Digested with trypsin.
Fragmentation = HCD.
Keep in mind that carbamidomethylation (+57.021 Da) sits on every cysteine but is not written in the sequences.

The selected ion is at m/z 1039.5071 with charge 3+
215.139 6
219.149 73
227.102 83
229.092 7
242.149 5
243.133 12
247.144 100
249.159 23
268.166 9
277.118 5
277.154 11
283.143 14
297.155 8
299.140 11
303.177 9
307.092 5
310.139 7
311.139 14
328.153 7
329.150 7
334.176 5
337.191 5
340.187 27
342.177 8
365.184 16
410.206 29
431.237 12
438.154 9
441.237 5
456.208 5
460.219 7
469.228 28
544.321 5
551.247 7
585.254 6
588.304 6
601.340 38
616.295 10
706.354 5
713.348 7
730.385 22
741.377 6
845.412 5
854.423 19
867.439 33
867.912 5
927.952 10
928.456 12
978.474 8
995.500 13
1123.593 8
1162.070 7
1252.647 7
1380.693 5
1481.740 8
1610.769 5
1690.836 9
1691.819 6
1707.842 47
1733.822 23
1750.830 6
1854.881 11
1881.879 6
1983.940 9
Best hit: unassigned